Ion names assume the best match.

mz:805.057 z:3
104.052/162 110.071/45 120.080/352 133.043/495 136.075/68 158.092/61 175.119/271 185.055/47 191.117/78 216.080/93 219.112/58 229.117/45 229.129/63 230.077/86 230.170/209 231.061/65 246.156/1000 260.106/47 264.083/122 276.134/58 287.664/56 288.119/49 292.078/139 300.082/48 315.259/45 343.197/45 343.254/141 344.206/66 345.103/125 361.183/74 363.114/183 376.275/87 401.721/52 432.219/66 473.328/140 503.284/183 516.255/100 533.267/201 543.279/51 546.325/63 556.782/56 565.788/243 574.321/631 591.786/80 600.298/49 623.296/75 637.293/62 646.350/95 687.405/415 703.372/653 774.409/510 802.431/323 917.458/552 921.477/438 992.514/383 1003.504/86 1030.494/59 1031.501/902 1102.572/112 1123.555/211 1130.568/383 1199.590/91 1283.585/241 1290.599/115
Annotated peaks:
- y1, 175.119
- y2, 246.156
- y3, 361.183
- y4, 432.219
- y5, 533.267
- y6, 646.350
- y7, 703.372
- y8, 774.409
- y9, 921.477
- y10, 992.514
- y11, 1123.555
- y12, 1283.585
- b1, 343.254
- b2, 503.284
- b3, 574.321
- b4, 687.405
- b5, 802.431
- b6, 917.458
- b7, 1031.501
- b8, 1130.568
- b9, 1290.599
- y1-NH3, 158.092
- y2-NH3, 229.129
- a1, 315.259
- a3, 546.325
- a7, 1003.504
- a8, 1102.572
- internal AF-CO, 191.117
- internal AF, 219.112
- internal LD, 229.117
- internal DN, 230.077
- internal DD, 231.061
- internal VC[Carbamidomethyl], 260.106
- internal C[Carbamidomethyl]M-CO, 264.083
- internal FAG, 276.134
- internal TAD, 288.119
- internal C[Carbamidomethyl]M, 292.078
- internal AGLT, 343.197
- internal DDN, 345.103
- internal C[Carbamidomethyl]MA, 363.114
- immonium M, 104.052
- immonium F, 120.080
- immonium C(cam), 133.043
- whole tag, 230.170
Peptide: [TMT6plex]-IC[Carbamidomethyl]ALDDNVC[Carbamidomethyl]MAFAGLTADAR, secure
PTMs: a TMT 6/10/11-plex tag on the N-terminus, carbamidomethylation on C2 and carbamidomethylation on C9
Matched intensity: 87%
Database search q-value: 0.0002
Neutral mass: 2412.149 Da
Order not fixed by the main ion series: none

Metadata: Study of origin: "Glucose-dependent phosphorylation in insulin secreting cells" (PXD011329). Organism: Rattus norvegicus. The sample: strain: INS-1E; material: cell lysate; medium: Krebs-Ringer bicarbonate HEPES buffer; extract: TiO2 phosphopeptide-enriched; multiplexed conditions: high glucose 16.7 mM and low glucose 2.5 mM at 5, 30 and 60 min. Protein cleavage by trypsin. What were the spectra measured on? LTQ Orbitrap Elite.